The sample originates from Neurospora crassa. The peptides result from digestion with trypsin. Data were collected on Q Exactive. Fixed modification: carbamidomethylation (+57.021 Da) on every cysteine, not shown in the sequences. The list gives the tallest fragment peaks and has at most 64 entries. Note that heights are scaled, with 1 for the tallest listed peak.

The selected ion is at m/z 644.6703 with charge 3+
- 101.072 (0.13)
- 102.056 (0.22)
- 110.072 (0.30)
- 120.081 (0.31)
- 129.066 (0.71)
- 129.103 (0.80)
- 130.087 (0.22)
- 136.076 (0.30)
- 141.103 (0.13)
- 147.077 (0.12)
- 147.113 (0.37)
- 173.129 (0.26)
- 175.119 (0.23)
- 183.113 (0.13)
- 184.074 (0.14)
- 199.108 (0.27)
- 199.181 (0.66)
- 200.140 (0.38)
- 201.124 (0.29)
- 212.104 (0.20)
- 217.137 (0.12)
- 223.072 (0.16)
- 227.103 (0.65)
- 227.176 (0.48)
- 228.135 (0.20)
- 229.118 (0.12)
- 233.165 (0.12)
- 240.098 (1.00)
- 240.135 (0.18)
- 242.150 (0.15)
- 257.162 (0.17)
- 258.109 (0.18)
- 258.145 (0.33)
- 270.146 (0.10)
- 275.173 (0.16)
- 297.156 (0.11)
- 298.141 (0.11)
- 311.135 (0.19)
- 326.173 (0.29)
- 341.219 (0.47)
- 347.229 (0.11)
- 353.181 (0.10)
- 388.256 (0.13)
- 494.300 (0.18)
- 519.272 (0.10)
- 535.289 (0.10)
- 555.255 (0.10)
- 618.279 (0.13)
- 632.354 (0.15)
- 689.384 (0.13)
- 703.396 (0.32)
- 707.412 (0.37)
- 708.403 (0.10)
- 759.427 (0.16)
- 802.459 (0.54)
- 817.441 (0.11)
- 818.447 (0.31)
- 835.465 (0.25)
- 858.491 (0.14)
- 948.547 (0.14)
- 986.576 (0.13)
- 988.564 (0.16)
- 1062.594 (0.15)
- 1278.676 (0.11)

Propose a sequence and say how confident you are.
EQAPEVYEKVEEIIQK - 0.99

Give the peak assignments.
101.072 (Q immonium), 102.056 (a1), 129.103 (y1-H2O), 130.087 (y1-NH3), 136.076 (Y immonium), 147.113 (y1), 240.098 (b2-H2O), 257.162 (y2-H2O), 258.109 (b2), 258.145 (y2-NH3), 275.173 (y2), 297.156 (internal-QAP), 298.141 (internal-APE), 311.135 (b3-H2O), 326.173 (internal-PEV), 388.256 (y3), 535.289 (y13^3), 618.279 (internal-PEVYE), 689.384 (y11^2), 759.427 (y6), 858.491 (y7), 986.576 (y8), 1278.676 (y10)